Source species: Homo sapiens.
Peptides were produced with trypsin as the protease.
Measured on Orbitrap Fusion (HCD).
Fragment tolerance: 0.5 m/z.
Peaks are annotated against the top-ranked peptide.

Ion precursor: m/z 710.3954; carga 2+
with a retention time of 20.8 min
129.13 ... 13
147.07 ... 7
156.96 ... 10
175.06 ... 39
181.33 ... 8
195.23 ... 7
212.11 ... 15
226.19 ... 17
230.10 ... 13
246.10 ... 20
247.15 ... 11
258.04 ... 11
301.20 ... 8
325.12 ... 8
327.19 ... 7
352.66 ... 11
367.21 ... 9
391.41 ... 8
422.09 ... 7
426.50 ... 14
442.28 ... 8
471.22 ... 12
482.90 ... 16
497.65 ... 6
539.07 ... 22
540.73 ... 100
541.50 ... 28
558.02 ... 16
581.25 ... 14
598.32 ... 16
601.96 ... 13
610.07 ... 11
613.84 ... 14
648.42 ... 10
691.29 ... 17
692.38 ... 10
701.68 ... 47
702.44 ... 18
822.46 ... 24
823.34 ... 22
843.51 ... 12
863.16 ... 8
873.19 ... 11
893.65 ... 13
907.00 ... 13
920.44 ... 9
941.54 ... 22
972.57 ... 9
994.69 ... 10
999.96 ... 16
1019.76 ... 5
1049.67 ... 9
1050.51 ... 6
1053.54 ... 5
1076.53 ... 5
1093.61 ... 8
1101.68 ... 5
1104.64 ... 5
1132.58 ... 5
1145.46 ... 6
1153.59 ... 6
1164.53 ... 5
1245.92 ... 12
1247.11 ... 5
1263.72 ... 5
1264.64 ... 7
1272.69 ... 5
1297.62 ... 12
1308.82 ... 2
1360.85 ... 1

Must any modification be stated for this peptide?
Nope.

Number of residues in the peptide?
14 amino acid residues.

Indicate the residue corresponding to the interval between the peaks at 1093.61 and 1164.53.
Taking the difference yields 70.92, in agreement with alanine (A), residue mass 71.04.

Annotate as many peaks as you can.
a(1) 129.13, y(1) 175.06, y(2) 246.10, b(3) 327.19, y(10)²⁺ 497.65, y(6)-NH3 581.25, y(6) 598.32, parent-H2O²⁺ 701.68, b(8) 822.46, y(11)-NH3 1076.53, y(11) 1093.61, y(12) 1164.53, y(13) 1263.72

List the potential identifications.
#1 RVAVPNGQPPSAAR (prob. 99%)

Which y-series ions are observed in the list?
y1, y2, y6, y10, y11, y12 and y13.

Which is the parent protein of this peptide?
Trinucleotide repeat-containing gene 6B protein (TNRC6B, Q9UPQ9), residues 72 to 85.

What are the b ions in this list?
b3 and b8.